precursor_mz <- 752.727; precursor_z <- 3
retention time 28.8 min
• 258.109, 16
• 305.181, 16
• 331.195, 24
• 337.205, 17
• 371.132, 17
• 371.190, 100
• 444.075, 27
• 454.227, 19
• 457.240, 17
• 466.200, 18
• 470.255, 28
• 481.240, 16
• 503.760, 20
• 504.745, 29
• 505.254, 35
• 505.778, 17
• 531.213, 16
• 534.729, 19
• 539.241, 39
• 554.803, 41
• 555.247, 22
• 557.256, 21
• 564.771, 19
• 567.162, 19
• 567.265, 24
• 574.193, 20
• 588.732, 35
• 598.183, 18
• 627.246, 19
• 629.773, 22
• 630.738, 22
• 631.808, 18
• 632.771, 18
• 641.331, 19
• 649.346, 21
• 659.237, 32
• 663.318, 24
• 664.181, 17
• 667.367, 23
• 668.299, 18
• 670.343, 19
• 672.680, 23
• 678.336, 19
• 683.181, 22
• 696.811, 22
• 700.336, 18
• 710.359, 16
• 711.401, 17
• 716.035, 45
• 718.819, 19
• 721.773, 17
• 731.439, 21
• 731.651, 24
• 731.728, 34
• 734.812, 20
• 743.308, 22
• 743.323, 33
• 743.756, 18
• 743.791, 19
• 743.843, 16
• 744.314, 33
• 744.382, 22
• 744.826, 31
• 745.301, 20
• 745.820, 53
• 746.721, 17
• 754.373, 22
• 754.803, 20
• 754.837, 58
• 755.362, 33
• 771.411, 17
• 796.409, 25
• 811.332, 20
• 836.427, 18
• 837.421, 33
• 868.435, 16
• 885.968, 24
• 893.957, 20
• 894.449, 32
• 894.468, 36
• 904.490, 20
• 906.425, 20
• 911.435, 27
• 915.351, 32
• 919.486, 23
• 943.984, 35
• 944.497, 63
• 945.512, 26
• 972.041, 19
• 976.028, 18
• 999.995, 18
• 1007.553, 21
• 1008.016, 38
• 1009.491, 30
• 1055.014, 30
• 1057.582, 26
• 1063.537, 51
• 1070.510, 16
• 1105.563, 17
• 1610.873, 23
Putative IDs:
#1 IQEVLSTHQVLPQNIHPM[Oxidation]R	90%
Modified residues: oxidation on M18 | Monoisotopic mass: 2255.1845 Da | Share of listed intensity explained: 21% | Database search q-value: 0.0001 | Order not fixed by the main ion series: I1-Q2, S6-T7, H8-L11, Q13-H16, P17-R19
Interpreted peaks:
- 371.19: b3
- 944.50: y8-CH4SO
- 1063.54: y18-NH3++
- 539.24: y4-NH3
- 1008.02: y17++
- 837.42: y14++
- 504.75: y8++
- 470.26: b4
- 911.44: y7
- 1057.58: y9-CH4SO
- 919.49: b16++
- 754.37: b7-NH3
- 893.96: y15++
- 746.72: p-H2O+++
- 771.41: b7

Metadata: Conditions of this sample: organism: Macaca fascicularis; material: sperm. Protease: trypsin. Spectra from timsTOF Pro.